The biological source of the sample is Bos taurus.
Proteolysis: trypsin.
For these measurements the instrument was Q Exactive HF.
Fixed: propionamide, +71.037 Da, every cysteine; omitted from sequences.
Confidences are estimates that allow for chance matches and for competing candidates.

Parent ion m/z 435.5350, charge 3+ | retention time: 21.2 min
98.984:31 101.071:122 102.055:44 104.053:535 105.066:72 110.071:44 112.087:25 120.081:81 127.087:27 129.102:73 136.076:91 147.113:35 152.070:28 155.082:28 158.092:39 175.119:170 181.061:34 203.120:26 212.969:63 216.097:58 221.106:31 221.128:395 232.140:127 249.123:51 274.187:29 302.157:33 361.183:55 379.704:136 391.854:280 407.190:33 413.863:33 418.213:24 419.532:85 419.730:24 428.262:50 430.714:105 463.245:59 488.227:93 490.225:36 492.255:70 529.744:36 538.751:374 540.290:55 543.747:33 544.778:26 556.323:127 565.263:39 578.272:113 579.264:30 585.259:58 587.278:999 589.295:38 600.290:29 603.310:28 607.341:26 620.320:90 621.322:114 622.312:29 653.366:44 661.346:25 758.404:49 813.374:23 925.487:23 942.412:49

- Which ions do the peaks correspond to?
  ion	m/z
y1	175.119
y2	232.140
y3	361.183
y4	490.225
y5	589.295
y7^2	430.714
y8^2	488.227
y9^2	538.751
y10^2	587.278
y10^3	391.854
y1-NH3	158.092
y9-H2O^2	529.744
y10-H2O^2	578.272
internal PTDRD	585.259
Imm-E	102.055
Imm-M	104.053
Imm-R-NH3	112.087

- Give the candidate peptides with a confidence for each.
  MPTDRDVEEGR 99%